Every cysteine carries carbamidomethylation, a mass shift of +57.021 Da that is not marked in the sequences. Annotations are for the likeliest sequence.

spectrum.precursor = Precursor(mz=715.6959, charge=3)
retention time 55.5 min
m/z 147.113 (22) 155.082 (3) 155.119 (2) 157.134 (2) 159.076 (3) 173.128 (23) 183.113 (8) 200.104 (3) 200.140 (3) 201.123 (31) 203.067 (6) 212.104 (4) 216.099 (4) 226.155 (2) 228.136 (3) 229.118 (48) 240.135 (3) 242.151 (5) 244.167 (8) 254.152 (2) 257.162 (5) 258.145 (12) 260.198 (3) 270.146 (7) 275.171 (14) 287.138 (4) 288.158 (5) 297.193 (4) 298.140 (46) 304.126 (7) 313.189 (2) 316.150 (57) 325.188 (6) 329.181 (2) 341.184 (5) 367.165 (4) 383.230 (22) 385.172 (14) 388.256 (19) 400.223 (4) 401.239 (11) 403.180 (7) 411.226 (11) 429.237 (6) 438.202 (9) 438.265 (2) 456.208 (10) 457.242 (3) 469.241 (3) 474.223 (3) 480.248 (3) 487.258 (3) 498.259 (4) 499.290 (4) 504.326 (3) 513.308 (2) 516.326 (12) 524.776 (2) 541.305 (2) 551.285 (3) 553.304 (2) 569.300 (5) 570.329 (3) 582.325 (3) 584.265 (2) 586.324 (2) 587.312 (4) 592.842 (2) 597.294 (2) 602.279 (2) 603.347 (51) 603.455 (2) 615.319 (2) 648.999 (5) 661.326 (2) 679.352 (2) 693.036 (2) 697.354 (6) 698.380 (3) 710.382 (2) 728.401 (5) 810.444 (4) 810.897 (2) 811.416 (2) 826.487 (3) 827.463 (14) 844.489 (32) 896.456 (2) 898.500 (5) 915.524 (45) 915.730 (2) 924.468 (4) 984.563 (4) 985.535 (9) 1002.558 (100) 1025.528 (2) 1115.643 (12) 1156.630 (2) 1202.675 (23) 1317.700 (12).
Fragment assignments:
y_1 147.113
a_2 173.128
b_2-H2O 183.113
b_2 201.123
y_2-H2O 226.155
y_2 244.167
y_5^2 270.146
y_10-NH3^2 602.279
y_11^2 661.326
y_14^2 810.897
y_17^2 924.468
Top hit: LSPGGLLADTWTHQEGTHPK (90%)
Modifications: none | Calculated monoisotopic mass: 2144.0651 Da | Precursor mass error: +0.4 ppm | Matched intensity: 12% | Bonds covered: 7 of 19 | Protein match: Serine/threonine-protein kinase TBK1 (TBK1, A0AAA9TWW0) | Residues: 572-591 | Taxon: Bos taurus | Stretches of unproven order: L1-S2, G4-L6, L7-D9, T10-E15, G16-H18
Probably co-isolated: IDSLSAQLSQLQK (2+), giving b_2 229.118, y_2 275.171, b_3 316.150, y_3 388.256, b_4 429.237, y_5 603.347, y_7 844.489, y_9 1002.558, y_10 1115.643, b_11 1156.630, y_11 1202.675, y_12 1317.700

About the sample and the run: The sample was obtained from Bos taurus. Frozen pituitary tissue was bead-homogenised and the protein extracted, then digested with the PreOmics iST kit. Label-free LC-MS/MS used an M-Class UPLC coupled to a Q Exactive HF-X in random order. Proteins were quantified with MaxQuant. Sample details: material: anterior pituitary; time: 21 weeks of age. The proteins were cleaved with trypsin. Fragment ions were generated by HCD.